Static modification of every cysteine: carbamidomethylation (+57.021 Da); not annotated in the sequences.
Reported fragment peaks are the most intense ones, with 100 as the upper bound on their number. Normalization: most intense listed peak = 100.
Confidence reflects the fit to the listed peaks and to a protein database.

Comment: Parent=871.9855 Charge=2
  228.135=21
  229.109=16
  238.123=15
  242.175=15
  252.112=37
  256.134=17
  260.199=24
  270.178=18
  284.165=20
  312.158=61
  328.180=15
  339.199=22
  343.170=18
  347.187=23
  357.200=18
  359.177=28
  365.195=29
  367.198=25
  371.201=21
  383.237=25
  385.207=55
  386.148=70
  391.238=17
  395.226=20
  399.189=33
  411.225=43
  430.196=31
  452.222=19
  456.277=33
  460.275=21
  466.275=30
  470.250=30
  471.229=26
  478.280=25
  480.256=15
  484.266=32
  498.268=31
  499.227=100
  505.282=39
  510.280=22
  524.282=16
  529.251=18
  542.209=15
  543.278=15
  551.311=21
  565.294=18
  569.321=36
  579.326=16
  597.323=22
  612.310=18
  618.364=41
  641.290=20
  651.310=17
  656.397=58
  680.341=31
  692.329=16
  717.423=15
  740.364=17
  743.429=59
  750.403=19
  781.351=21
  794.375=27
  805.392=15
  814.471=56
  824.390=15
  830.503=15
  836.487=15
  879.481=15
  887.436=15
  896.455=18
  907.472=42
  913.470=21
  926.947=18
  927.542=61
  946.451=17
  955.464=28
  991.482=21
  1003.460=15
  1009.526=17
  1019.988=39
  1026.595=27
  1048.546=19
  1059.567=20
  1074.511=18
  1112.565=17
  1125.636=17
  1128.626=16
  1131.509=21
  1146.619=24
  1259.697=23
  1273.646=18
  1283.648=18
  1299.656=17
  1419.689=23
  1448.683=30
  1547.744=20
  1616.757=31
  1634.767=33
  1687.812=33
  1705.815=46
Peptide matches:
1. K[Formyl]LDVLSNDLVINMLK, possible, 60%
2. [Formyl]-KLDVLSNDLVINMLK, unlikely, 25%
Source protein: Fructose-1,6-bisphosphatase 1 (fbp1b, A0A671VE97)
Location: 73-87
Taxon: Sparus aurata
Peak identities (best match): y2 = 260.199, y3 = 391.238, y4 = 505.282, y5 = 618.364, y6 = 717.423, y7 = 830.503, y9 = 1059.567, y10 = 1146.619, y11 = 1259.697, b2 = 270.178, b3 = 385.207, b4 = 484.266, b8 = 913.470, b10 = 1125.636, y8-H2O = 927.542, y10-H2O = 1128.626, y10-NH3^2 = 565.294, b3-H2O = 367.198, b4-H2O = 466.275, b8-NH3 = 896.455, b9-NH3 = 1009.526, a3 = 357.200, a4 = 456.277, int. INM = 359.177, int. LSND = 430.196

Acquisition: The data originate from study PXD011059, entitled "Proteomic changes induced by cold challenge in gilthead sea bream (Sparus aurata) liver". Sampled organism(s): Sparus aurata. Recorded for this sample: material: liver (pool of three fish); time: t2 (end of 4-week cold maintenance at 11 °C); medium: experimental feed formulation; setting: recirculating aquaculture system tanks; extract: urea/thiourea/CHAPS protein extract, filter-aided tryptic digest. Proteolysis: trypsin. MS used: Q-Tof Ultima.